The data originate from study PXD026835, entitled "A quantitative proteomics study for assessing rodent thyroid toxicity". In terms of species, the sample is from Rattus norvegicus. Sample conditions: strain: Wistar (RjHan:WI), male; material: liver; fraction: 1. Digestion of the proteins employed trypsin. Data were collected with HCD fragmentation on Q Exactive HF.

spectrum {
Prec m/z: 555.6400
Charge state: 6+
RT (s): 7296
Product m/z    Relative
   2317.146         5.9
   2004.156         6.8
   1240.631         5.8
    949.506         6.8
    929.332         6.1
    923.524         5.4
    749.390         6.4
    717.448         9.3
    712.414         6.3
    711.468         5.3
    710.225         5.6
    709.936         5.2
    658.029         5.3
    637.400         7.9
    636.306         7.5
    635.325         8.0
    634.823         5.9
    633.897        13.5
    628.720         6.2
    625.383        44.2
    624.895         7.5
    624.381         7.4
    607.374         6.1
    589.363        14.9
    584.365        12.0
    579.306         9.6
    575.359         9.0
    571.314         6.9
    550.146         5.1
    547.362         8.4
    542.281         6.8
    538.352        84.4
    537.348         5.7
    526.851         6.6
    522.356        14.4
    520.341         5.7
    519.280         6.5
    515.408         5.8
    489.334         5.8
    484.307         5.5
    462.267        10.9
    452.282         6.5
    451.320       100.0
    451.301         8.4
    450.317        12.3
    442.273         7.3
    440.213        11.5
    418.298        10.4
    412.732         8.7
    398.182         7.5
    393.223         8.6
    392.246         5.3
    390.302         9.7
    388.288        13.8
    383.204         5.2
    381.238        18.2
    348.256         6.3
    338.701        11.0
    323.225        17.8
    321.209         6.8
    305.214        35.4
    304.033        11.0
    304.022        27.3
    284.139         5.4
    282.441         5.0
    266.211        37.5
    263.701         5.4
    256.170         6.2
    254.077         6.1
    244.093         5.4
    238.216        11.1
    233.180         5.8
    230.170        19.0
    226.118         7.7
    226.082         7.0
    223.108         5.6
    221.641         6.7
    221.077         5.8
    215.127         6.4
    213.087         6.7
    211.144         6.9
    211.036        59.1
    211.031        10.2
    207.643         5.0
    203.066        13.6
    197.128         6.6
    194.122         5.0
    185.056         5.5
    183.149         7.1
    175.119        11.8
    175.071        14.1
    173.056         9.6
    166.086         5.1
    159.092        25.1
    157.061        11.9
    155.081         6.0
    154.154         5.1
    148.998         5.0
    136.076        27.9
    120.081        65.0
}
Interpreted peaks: 120.081: Imm-F; 159.092: Imm-W; 221.641: b(1)(2+); 305.214: intact tag; 398.182: internal PWN; 412.732: b(5)(2+); 442.273: b(1); 451.320: y(1); 462.267: b(6)(2+); 542.281: b(7)(2+); 571.314: b(2); 634.823: b(9)(2+); 635.325: b(9)(2+) M+1; 637.400: y(2); 923.524: b(6)
Sequence: (tmtpro)-HEPVGVC(cam)GQIIPWNFPLLMQAWK(tmtpro)
Assignment confidence: 90%
Elemental formula: C144[13C]14H240N34[15N]4O36S2 | Calculated monoisotopic mass: 3327.7910 Da | Precursor error: +1.6 ppm | Backbone bonds with an ion: 8 of 22 | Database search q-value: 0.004 | From protein: Aldehyde dehydrogenase, mitochondrial (Aldh2, P11884) | Protein's organism: Rattus norvegicus | Observed mass: 3327.796 Da